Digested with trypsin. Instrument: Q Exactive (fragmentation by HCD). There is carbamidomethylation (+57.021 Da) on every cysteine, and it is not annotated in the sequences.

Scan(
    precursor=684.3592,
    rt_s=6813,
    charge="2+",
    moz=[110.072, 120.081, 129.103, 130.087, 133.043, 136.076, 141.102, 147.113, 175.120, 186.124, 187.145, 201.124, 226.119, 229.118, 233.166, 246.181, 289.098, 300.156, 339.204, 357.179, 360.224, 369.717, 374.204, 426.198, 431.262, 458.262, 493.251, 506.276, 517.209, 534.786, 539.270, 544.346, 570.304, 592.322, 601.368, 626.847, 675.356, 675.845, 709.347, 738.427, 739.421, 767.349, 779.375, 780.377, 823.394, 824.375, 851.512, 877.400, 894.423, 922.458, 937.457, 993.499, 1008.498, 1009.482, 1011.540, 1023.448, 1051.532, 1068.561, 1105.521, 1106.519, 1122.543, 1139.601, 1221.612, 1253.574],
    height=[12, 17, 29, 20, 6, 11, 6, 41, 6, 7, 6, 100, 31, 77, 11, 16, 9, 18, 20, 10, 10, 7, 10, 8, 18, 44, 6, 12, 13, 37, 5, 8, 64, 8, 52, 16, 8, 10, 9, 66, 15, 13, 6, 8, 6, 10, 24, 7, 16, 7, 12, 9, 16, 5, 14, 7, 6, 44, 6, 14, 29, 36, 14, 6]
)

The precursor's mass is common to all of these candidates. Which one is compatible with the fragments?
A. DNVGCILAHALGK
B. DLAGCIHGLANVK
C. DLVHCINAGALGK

B; DLAGCIHGLANVK. The b and y ion matches total 3 for A, 26 for B and 6 for C.

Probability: 99%
Labelled peaks: y1 147.113, y2 246.181, y3 360.224, y4 431.262, y5 544.346, y6 601.368, y7 738.427, y7²⁺ 369.717, y8 851.512, y9 1011.540, y9²⁺ 506.276, y10 1068.561, y10²⁺ 534.786, y11 1139.601, y11²⁺ 570.304, y12²⁺ 626.847, b2 229.118, b3 300.156, b4 357.179, b5 517.209, b7 767.349, b8 824.375, b9 937.457, b10 1008.498, b11 1122.543, b12 1221.612, y1-H2O 129.103, y1-NH3 130.087, y10-NH3 1051.532, b11-NH3 1105.521, a2 201.124, prec-H2O²⁺ 675.356, prec-NH3²⁺ 675.845, int AGC 289.098, immonium H 110.072, immonium C(cam) 133.043